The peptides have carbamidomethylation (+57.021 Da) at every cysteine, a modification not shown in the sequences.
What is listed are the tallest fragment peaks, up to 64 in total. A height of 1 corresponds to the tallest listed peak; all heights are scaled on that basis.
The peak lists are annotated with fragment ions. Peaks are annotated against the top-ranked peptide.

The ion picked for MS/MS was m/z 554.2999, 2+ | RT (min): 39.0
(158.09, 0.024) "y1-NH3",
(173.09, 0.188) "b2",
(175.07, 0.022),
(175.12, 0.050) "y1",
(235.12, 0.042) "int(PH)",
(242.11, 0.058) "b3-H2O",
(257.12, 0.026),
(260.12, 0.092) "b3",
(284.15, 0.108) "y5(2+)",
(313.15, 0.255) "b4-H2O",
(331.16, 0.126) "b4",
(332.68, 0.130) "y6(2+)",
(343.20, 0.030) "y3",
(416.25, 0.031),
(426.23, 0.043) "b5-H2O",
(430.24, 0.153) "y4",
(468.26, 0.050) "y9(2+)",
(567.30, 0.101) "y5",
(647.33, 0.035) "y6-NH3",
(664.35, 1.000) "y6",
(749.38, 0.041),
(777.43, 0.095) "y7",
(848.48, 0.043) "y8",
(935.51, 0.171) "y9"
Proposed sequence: TASALPHSAPR [firm, 99%]
PTMs: none
Intensity explained: 96%
Cleavages seen: 8 of 10
Source protein: Aspartate carbamoyltransferase catalytic subunit (SPO0286, Q5LX76)
Position in protein: 130-140
Species: Ruegeria pomeroyi

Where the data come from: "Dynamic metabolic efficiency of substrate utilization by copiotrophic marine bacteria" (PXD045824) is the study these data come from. Organisms in this study: Alteromonas macleodii and Ruegeria pomeroyi DSS-3. Experimental condition: strain: DSS-3; material: cells; medium: acetate. The peptides result from digestion with trypsin. Recorded on Orbitrap Fusion.